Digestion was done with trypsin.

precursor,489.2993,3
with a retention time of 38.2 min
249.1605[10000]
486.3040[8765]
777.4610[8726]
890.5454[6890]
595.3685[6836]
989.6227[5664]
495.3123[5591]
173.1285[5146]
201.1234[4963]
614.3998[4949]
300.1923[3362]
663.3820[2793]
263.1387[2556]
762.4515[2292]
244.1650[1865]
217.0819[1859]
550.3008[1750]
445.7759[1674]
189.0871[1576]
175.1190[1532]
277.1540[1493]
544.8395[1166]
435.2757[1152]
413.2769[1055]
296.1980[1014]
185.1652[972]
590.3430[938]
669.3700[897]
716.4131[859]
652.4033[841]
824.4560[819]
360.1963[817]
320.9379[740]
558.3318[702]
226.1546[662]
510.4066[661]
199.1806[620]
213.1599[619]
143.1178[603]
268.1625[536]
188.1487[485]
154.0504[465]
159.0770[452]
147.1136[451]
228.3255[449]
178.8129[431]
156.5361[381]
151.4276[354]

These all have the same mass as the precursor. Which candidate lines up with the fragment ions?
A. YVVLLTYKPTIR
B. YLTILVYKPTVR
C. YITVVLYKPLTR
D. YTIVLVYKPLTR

It is C, YITVVLYKPLTR. Matched ions (b and y): 5 for A, 4 for B, 11 for C and 7 for D.

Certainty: 99%
Fragment assignments:
m/z 249.1605: a2
m/z 486.3040: y4
m/z 777.4610: y6
m/z 890.5454: y7
m/z 595.3685: y10 2+
m/z 989.6227: y8
m/z 495.3123: y8 2+
m/z 173.1285: internal TV-CO
m/z 201.1234: internal TV
m/z 614.3998: y5
m/z 300.1923: internal TVV
m/z 445.7759: y7 2+
m/z 175.1190: y1
m/z 277.1540: b2
m/z 544.8395: y9 2+
m/z 413.2769: internal ITVV
m/z 185.1652: internal VL-CO
m/z 360.1963: b3-H2O
m/z 558.3318: b5-H2O
m/z 226.1546: internal KP
m/z 213.1599: internal VL